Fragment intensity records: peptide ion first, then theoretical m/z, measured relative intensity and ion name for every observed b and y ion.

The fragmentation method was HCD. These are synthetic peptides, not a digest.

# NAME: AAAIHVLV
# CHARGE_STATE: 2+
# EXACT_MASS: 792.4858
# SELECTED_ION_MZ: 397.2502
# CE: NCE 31
| mz | Int. | annotation |
| :-: | :-: | :-: |
| 118.086 | 30.0 | y1 |
| 143.081 | 100.0 | b2 |
| 214.119 | 8.0 | b3 |
| 231.170 | 14.0 | y2 |
| 232.634 | 7.0 | b5^2 |
| 330.239 | 4.0 | y3 |
| 467.298 | 42.0 | y4 |
| 563.330 | 33.0 | b6 |
| 580.382 | 9.0 | y5 |
| 651.419 | 26.0 | y6 |
| 676.414 | 7.0 | b7 |
| 722.456 | 11.0 | y7 |

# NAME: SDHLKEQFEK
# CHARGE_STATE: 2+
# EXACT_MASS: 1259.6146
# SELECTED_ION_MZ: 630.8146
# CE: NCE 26
| mz | Int. | annotation |
| :-: | :-: | :-: |
| 147.113 | 21.0 | y1 |
| 276.155 | 11.0 | y2 |
| 340.125 | 35.0 | b3 |
| 423.224 | 4.0 | y3 |
| 453.209 | 22.0 | b4 |
| 529.785 | 100.0 | y8^2 |
| 551.282 | 4.0 | y4 |
| 557.762 | 12.0 | b9^2 |
| 581.304 | 4.0 | b5 |
| 587.299 | 8.0 | y9^2 |
| 680.325 | 16.0 | y5 |
| 710.347 | 8.0 | b6 |
| 808.420 | 47.0 | y6 |
| 838.405 | 9.0 | b7 |
| 921.504 | 35.0 | y7 |
| 985.474 | 9.0 | b8 |
| 1114.516 | 21.0 | b9 |

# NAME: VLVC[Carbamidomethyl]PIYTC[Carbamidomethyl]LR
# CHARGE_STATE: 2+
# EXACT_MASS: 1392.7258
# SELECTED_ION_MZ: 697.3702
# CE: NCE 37
| mz | Int. | annotation |
| :-: | :-: | :-: |
| 175.119 | 25.0 | y1 |
| 213.160 | 85.0 | b2 |
| 288.203 | 7.0 | y2 |
| 312.228 | 14.0 | b3 |
| 448.234 | 6.0 | y3 |
| 461.744 | 7.0 | y7^2 |
| 541.760 | 6.0 | y8^2 |
| 549.281 | 18.0 | y4 |
| 712.345 | 39.0 | y5 |
| 825.429 | 16.0 | y6 |
| 922.482 | 100.0 | y7 |
| 1082.512 | 41.0 | y8 |
| 1181.581 | 19.0 | y9 |